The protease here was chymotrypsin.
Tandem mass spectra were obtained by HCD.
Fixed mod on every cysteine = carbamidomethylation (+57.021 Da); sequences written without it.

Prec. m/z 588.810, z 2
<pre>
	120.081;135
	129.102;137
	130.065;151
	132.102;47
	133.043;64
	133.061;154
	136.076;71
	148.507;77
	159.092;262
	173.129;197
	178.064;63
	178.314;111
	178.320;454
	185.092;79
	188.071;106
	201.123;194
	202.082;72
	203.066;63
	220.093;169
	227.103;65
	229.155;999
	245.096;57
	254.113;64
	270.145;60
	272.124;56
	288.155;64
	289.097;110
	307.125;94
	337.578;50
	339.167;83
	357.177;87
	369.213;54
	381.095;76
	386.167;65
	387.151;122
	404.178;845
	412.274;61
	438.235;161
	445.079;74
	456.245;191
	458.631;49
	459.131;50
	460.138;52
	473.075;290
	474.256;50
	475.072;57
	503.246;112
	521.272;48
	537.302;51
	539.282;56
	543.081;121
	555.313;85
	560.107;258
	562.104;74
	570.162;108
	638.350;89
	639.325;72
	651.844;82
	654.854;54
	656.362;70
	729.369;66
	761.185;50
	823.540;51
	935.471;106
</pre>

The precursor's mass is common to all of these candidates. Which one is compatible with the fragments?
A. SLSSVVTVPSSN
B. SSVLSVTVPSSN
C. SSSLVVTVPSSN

Option A. How many b and y ions does each candidate match? 8 for A, 6 for B and 6 for C.

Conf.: almost certain, 99%
Annotated peaks: 133.061 -> y1+, 173.129 -> a2+, 201.123 -> b2+, 202.082 -> y2-H2O+, 203.066 -> y2-NH3+, 220.093 -> y2+, 254.113 -> internal-PSS-H2O, 270.145 -> b3-H2O+, 272.124 -> internal-PSS, 288.155 -> b3+, 307.125 -> y3+, 357.177 -> b4-H2O+, 386.167 -> y4-H2O+, 387.151 -> y4-NH3+, 404.178 -> y4+, 456.245 -> b5-H2O+, 474.256 -> b5+, 503.246 -> y5+, 555.313 -> b6-H2O+, 656.362 -> b7-H2O+